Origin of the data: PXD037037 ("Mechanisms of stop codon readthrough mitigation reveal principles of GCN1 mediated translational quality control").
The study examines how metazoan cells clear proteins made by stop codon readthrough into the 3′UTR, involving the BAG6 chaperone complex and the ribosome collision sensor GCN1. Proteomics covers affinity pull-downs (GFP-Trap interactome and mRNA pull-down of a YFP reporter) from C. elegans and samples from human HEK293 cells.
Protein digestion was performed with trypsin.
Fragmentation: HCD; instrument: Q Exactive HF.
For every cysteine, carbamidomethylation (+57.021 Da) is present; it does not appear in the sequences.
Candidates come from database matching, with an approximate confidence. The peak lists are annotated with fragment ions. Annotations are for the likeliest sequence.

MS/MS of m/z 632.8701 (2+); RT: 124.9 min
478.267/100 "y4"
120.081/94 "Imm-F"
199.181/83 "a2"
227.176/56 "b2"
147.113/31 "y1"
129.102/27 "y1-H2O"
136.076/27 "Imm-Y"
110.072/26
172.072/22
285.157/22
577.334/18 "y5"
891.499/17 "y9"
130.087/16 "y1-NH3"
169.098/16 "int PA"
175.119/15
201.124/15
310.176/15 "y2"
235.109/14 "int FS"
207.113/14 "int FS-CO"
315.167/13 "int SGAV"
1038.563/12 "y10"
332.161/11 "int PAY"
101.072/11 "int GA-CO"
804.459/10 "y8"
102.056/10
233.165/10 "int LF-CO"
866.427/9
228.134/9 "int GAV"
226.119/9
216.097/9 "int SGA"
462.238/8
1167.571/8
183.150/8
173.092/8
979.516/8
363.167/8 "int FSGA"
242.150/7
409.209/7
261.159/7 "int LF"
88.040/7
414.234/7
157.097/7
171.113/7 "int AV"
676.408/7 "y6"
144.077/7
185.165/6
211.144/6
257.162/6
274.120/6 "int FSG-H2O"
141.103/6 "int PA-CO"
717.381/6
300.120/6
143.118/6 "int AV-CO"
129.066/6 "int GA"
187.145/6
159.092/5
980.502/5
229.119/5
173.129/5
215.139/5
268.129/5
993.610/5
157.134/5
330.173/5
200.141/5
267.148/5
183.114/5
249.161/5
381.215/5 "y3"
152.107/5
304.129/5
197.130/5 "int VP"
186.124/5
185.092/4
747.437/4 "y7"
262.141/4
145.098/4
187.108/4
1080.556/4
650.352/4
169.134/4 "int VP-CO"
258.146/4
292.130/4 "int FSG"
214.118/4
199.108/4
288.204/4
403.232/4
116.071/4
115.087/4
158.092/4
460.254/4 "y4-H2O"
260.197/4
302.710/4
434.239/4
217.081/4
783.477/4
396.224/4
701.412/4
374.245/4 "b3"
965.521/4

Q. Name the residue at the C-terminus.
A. Lysine, i.e. K.

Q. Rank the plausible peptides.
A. ILFSGAVVPAYK (high, 99%)

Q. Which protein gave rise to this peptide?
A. Serpentine Receptor, class R (srr-4, H2KYR4, Caenorhabditis elegans), residues 173 to 184.

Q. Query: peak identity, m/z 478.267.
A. Peak m/z 478.267 -> y4: the last 4 residues (PAYK), charge 1+.